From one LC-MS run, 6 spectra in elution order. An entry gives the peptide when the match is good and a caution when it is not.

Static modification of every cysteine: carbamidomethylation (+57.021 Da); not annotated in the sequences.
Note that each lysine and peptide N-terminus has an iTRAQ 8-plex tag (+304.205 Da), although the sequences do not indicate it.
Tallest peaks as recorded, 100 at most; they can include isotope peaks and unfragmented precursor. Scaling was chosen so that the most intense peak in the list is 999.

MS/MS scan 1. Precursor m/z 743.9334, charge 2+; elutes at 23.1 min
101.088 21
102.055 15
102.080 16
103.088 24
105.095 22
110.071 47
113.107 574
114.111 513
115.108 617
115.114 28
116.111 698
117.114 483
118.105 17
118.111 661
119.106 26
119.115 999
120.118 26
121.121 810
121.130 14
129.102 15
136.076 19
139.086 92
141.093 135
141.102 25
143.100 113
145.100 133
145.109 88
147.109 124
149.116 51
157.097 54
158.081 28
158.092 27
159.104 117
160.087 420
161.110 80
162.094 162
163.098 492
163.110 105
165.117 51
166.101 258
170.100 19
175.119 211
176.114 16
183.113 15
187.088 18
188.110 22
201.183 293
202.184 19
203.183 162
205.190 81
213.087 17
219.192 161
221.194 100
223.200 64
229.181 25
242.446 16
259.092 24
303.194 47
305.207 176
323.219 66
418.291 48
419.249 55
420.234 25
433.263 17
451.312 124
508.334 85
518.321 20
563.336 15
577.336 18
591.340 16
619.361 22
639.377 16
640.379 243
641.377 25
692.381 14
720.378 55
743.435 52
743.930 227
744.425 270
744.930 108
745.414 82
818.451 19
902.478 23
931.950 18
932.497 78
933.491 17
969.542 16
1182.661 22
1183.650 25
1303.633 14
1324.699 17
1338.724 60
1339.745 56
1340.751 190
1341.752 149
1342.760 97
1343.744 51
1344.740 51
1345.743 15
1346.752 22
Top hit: NVTAGANPVALR
Estimated probability: 25%
Alternative assignments: none of these 75%
Assignments:
175.119,y1 +R
969.542,y10
419.249,b1 +N
518.321,b2 +V
619.361,b3 +T
818.451,b6 +AGA
932.497,b7 +N
158.092,y1-NH3
1182.661,b10-NH3
743.930,parent 2+
305.207,tag ion
113.107,tag reporter
114.111,tag reporter
115.108,tag reporter
115.114,tag reporter
116.111,tag reporter
117.114,tag reporter
118.105,tag reporter
118.111,tag reporter
119.106,tag reporter
119.115,tag reporter
120.118,tag reporter
121.121,tag reporter

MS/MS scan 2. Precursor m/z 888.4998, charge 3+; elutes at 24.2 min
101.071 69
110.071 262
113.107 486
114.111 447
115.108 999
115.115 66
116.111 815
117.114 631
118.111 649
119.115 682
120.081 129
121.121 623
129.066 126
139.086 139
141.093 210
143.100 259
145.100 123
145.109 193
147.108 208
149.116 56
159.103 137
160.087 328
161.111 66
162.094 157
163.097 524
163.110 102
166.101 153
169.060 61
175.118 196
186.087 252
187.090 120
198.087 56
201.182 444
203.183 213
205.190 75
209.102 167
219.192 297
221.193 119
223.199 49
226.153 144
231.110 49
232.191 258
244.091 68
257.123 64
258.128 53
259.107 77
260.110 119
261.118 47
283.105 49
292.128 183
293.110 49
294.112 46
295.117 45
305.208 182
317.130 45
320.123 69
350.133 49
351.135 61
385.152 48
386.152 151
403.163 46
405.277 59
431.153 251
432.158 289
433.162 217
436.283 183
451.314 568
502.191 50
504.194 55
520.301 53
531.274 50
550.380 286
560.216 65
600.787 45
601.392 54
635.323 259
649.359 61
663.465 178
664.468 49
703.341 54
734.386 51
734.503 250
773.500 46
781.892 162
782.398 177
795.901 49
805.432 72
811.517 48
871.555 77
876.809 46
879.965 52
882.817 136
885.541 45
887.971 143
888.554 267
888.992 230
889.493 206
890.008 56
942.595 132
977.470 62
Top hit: TNDVAGDGTTTATVLAHAIVK
Estimated probability: 99%
Share of listed intensity explained: 47%
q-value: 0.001
Assignments:
451.314,y1 +K
550.380,y2 +V
663.465,y3 +I
734.503,y4 +A
871.555,y5 +H
436.283,y5 2+
942.595,y6 +A
520.301,b2 +TN
635.323,b3 +D
734.386,b4 +V
805.432,b5 +A
977.470,b7 +GD
882.817,parent-NH3 3+
244.091,int AGD
110.071,immonium H
305.208,tag ion
113.107,tag reporter
114.111,tag reporter
115.108,tag reporter
115.115,tag reporter
116.111,tag reporter
117.114,tag reporter
118.111,tag reporter
119.115,tag reporter
121.121,tag reporter
664.468,y3 iso1

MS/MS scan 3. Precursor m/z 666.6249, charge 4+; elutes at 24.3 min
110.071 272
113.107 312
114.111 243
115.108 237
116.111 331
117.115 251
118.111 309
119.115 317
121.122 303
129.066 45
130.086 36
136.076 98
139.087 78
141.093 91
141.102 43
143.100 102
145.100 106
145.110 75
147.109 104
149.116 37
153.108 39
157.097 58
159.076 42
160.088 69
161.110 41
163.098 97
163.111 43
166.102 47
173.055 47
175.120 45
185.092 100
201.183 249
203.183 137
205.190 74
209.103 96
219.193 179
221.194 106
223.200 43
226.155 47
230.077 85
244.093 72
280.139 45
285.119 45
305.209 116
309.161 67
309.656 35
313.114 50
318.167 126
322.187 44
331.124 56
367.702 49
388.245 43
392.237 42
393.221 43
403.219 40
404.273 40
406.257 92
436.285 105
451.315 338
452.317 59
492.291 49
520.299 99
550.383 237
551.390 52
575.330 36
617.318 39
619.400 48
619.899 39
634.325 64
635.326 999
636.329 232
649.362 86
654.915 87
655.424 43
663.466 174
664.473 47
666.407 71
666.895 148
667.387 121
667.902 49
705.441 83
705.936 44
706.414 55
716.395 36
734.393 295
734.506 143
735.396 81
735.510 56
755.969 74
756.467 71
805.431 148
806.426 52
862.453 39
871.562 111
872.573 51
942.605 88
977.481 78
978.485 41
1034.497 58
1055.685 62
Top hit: TNDVAGDGTTTATVLAHAIVK
Estimated probability: 99%
Share of listed intensity explained: 68%
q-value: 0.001
Assignments:
451.315,y1 +K
550.383,y2 +V
663.466,y3 +I
734.506,y4 +A
871.562,y5 +H
436.285,y5 2+
942.605,y6 +A
1055.685,y7 +L
406.257,b1 +T
520.299,b2 +N
635.326,b3 +D
734.393,b4 +V
805.431,b5 +A
862.453,b6 +G
977.481,b7 +D
1034.497,b8 +G
619.400,y9-H2O 2+
654.915,y10-H2O 2+
705.441,y11-H2O 2+
755.969,y12-H2O 2+
617.318,b3-H2O
129.066,int AG
159.076,int GT
173.055,int GD
209.103,int AH
230.077,int ND
244.093,int AGD
280.139,int AHA
322.187,int LAH
331.124,int GDGT
393.221,int LAHA
110.071,immonium H
305.209,tag ion
113.107,tag reporter
114.111,tag reporter
115.108,tag reporter
116.111,tag reporter
117.115,tag reporter
118.111,tag reporter
119.115,tag reporter
121.122,tag reporter
452.317,y1 iso1
551.390,y2 iso1
619.899,y9-H2O 2+ iso1
636.329,b3 iso1
664.473,y3 iso1
705.936,y11-H2O 2+ iso1
735.396,b4 iso1
735.510,y4 iso1
756.467,y12-H2O 2+ iso1
978.485,b7 iso1

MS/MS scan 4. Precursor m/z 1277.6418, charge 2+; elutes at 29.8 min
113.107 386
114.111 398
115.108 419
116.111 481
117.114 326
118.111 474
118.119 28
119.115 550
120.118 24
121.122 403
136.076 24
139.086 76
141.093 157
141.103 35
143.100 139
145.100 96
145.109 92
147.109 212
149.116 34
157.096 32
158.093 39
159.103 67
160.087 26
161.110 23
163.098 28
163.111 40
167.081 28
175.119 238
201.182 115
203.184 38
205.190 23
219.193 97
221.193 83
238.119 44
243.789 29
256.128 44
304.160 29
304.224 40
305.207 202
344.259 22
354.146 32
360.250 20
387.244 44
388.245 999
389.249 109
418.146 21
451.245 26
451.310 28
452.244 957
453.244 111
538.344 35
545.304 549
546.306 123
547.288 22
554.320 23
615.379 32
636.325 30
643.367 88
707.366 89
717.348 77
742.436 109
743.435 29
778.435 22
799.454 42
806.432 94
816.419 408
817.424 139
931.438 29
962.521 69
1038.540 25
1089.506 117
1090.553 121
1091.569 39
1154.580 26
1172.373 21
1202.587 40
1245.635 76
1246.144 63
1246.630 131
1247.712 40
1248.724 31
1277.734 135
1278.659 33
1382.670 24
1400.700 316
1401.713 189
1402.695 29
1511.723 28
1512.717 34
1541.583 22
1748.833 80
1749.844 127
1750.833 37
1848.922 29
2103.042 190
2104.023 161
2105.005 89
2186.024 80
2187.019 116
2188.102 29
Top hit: M[+15.9949]PSAVGYQPTLGTDVGDLQER
Estimated probability: 99%
Share of listed intensity explained: 66%
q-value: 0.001
Assignments:
175.119,y1 +R
304.160,y2 +E
545.304,y4 +LQ
717.348,y6 +GD
816.419,y7 +V
931.438,y8 +D
1089.506,y10 +GT
1202.587,y11 +L
1400.700,y13 +PT
1748.833,y16 +GYQ
2103.042,y20
452.244,b1 +M[+15.9949]
636.325,b3 +PS
707.366,b4 +A
806.432,b5 +V
1154.580,b8 +GYQ
158.093,y1-NH3
1382.670,y13-H2O
1511.723,y14-NH3
643.367,b4-CH4SO
742.436,b5-CH4SO
799.454,b6-CH4SO
962.521,b7-CH4SO
778.435,a5
1245.635,parent-CH4SO 2+
157.096,int VG
238.119,int PSA-H2O
256.128,int PSA
136.076,immonium Y
113.107,tag reporter
114.111,tag reporter
115.108,tag reporter
116.111,tag reporter
117.114,tag reporter
118.111,tag reporter
118.119,tag reporter
119.115,tag reporter
120.118,tag reporter
121.122,tag reporter
453.244,b1 iso1
546.306,y4 iso1
743.435,b5-CH4SO iso1
817.424,y7 iso1
1246.144,parent-CH4SO 2+ iso1
1401.713,y13 iso1
1512.717,y14-NH3 iso1
1749.844,y16 iso1
1750.833,y16 iso2

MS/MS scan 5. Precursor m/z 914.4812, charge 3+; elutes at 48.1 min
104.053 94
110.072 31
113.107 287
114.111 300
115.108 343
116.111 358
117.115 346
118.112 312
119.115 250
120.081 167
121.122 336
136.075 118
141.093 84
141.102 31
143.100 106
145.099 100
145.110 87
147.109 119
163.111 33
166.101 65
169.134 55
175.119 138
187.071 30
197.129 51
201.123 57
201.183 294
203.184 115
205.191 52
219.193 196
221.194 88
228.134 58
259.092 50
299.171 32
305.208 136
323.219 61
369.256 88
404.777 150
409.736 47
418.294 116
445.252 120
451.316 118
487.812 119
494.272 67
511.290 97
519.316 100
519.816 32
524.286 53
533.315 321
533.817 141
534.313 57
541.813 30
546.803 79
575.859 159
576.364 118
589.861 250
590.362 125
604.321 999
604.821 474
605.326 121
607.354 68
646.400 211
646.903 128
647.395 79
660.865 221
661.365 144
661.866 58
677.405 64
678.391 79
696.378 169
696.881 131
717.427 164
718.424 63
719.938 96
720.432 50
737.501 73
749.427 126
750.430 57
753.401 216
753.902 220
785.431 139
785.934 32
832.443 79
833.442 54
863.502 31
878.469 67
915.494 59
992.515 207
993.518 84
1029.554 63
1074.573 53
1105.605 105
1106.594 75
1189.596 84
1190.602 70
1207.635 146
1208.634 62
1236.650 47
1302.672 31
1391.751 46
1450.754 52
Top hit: RTPGFTGADLANMLNEAAIFTAR
Estimated probability: 99%
Share of listed intensity explained: 54%
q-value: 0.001
Assignments:
175.119,y1 +R
494.272,y4 +FTA
607.354,y5 +I
678.391,y6 +A
749.427,y7 +A
878.469,y8 +E
992.515,y9 +N
1105.605,y10 +L
1236.650,y11 +M
863.502,b5
511.290,b7 2+ +TG
546.803,b8 2+ +A
1207.635,b9 +D
604.321,b9 2+
660.865,b10 2+ +L
1391.751,b11 +A
696.378,b11 2+
753.401,b12 2+ +N
1189.596,b20-NH3 2+
299.171,int LAN
104.053,immonium M
113.107,tag reporter
114.111,tag reporter
115.108,tag reporter
116.111,tag reporter
117.115,tag reporter
118.112,tag reporter
119.115,tag reporter
121.122,tag reporter
604.821,b9 2+ iso1
605.326,b9 2+ iso2
661.365,b10 2+ iso1
661.866,b10 2+ iso2
696.881,b11 2+ iso1
750.430,y7 iso1
753.902,b12 2+ iso1
993.518,y9 iso1
1208.634,b9 iso1

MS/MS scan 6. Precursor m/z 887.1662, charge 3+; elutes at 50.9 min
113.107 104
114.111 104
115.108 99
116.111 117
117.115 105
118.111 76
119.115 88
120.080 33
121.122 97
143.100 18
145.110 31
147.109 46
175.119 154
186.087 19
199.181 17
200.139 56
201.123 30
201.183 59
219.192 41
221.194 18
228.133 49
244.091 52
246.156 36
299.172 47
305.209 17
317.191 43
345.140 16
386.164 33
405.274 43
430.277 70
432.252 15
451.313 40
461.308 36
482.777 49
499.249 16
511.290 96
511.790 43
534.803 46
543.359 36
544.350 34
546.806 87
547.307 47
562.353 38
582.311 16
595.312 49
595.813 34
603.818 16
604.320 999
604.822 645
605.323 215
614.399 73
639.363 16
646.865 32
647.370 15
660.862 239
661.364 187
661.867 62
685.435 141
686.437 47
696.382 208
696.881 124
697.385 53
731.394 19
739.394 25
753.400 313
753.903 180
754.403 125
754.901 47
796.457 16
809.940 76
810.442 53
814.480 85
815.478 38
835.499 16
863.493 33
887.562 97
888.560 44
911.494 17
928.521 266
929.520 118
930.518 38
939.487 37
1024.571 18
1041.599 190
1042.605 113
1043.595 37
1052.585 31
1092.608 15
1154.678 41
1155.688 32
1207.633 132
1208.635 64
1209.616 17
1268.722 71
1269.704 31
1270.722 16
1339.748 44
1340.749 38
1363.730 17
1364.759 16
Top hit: RTPGFTGADLANLLNEAAILAAR
Estimated probability: 99%
Share of listed intensity explained: 89%
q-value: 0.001
Assignments:
175.119,y1 +R
246.156,y2 +A
317.191,y3 +A
430.277,y4 +L
543.359,y5 +I
614.399,y6 +A
685.435,y7 +A
814.480,y8 +E
928.521,y9 +N
1041.599,y10 +L
1154.678,y11 +L
1268.722,y12 +N
1339.748,y13 +A
461.308,b1 +R
562.353,b2 +T
863.493,b5 +PGF
432.252,b5 2+
482.777,b6 2+ +T
511.290,b7 2+ +G
1092.608,b8 +A
546.806,b8 2+
1207.633,b9 +D
604.320,b9 2+
660.862,b10 2+ +L
696.382,b11 2+ +A
753.400,b12 2+ +N
809.940,b13 2+ +L
796.457,y8-H2O
911.494,y9-NH3
1024.571,y10-NH3
544.350,b2-H2O
595.312,b9-H2O 2+
835.499,a5
186.087,int AN
200.139,int NL-CO
228.133,int NL
244.091,int NE
299.172,int LAN
345.140,int TGAD
386.164,int NEAA
305.209,tag ion
113.107,tag reporter
114.111,tag reporter
115.108,tag reporter
116.111,tag reporter
117.115,tag reporter
118.111,tag reporter
119.115,tag reporter
121.122,tag reporter
511.790,b7 2+ iso1
547.307,b8 2+ iso1
595.813,b9-H2O 2+ iso1
604.822,b9 2+ iso1
605.323,b9 2+ iso2
661.364,b10 2+ iso1
661.867,b10 2+ iso2
686.437,y7 iso1
696.881,b11 2+ iso1
697.385,b11 2+ iso2
753.903,b12 2+ iso1
754.403,b12 2+ iso2
754.901,b12 2+ iso3
810.442,b13 2+ iso1
815.478,y8 iso1
929.520,y9 iso1
930.518,y9 iso2
1042.605,y10 iso1
1155.688,y11 iso1
1208.635,b9 iso1
1340.749,y13 iso1

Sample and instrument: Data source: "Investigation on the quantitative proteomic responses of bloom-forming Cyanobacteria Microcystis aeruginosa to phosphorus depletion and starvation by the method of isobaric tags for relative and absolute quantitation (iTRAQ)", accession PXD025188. Taxonomy: Microcystis aeruginosa. The study asks how phosphorus limitation changes the proteome of the bloom-forming cyanobacterium Microcystis aeruginosa FACHB-905 and its microcystin production. Cultures were grown for 7 days at 5.4, 0.054 or 0 mg/L phosphorus, and biological replicates were combined in one 8-plex iTRAQ experiment. The runs are the 15 SCX fractions of that single labelled mixture. Cells ground in liquid nitrogen, TCA/acetone precipitation, SDT lysis, FASP trypsin digestion, 8-plex iTRAQ labelling, pooled, SCX fractionation into 15 fractions, C18 nanoLC-MS/MS (60 min) on Q Exactive, positive mode, top-10 HCD. Protein cleavage by trypsin. The instrument was Q Exactive HF, and the fragmentation method was HCD.